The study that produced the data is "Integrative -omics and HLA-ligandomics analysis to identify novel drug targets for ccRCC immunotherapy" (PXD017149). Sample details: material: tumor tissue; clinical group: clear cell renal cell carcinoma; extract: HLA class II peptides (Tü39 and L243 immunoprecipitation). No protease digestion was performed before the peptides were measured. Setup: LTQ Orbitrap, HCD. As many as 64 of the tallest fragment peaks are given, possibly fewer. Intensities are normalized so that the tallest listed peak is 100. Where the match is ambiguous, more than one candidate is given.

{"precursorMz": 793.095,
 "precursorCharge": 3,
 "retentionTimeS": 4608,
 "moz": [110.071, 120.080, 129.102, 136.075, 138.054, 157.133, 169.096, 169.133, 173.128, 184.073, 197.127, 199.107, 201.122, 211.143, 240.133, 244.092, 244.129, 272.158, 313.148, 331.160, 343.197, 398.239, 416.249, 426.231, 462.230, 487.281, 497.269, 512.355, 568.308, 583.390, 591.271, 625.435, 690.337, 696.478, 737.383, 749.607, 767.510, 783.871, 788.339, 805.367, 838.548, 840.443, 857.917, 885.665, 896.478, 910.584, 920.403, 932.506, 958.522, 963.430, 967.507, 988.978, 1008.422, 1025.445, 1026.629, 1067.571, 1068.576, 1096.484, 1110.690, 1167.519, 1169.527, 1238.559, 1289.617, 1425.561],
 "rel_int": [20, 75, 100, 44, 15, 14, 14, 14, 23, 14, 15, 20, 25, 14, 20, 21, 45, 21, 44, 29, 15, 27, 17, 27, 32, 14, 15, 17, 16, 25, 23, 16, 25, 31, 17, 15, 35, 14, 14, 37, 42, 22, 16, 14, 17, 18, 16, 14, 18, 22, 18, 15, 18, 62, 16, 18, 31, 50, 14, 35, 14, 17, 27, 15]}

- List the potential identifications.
  SGVSLAALKKALAAAGYDVEKNNS
Assignment confidence: secure

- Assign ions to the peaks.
  Y immonium at 136.075; b3 at 244.129; internal SLA at 272.158; b4-H2O at 313.148; b4 at 331.160; internal SLAA at 343.197; b5-H2O at 426.231; y4 at 462.230; b6-H2O at 497.269; b7-H2O at 568.308; y5 at 591.271; y6 at 690.337; y7-NH3 at 788.339; y7 at 805.367; y17 2+ at 896.478; b20 2+ at 958.522; y19 2+ at 967.507; y9-NH3 at 1008.422; y9 at 1025.445; b11 at 1026.629; y21 2+ at 1067.571; y10 at 1096.484; y11 at 1167.519; y12 at 1238.559

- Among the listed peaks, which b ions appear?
  b3, b4, b11 and b20.